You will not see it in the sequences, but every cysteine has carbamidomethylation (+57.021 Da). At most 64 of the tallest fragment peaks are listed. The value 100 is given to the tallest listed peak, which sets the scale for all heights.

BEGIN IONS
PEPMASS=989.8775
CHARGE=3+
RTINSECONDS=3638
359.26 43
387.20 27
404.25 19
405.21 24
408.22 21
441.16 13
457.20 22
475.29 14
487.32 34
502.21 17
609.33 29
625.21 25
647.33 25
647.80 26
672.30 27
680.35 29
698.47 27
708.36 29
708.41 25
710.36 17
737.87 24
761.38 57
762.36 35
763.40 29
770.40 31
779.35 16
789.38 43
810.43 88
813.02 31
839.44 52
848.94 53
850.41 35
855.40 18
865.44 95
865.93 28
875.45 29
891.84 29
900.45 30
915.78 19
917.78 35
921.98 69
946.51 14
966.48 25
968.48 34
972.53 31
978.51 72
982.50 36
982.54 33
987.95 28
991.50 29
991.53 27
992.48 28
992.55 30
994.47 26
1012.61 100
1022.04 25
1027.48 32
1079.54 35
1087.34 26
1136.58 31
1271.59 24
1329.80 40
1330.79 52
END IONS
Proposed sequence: SAHLPSGNFVLLSDTVGFISDLPIQLVK
Confidence: 90%
Close rivals: -
PTMs: none | Error: -0.3 ppm | Intensity explained: 30% | Backbone bonds with an ion: 8 of 27 | Neutral mass: 2966.611 Da | Order not fixed by the main ion series: S1-T15, G17-F18, L22-I24, L26-K28
Interpreted peaks: 1012.61 y9, 978.51 b19++, 921.98 b18++, 761.38 b15-H2O++, 839.44 b17-H2O++, 1330.79 y12 isotope, 359.26 y3, 1329.80 y12, 1079.54 b21++, 487.32 y4, 770.40 b15++, 992.48 b10-H2O, 1022.04 b20++

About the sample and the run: Sample origin: Arabidopsis thaliana. For digestion, trypsin was used. MS instrument: maXis.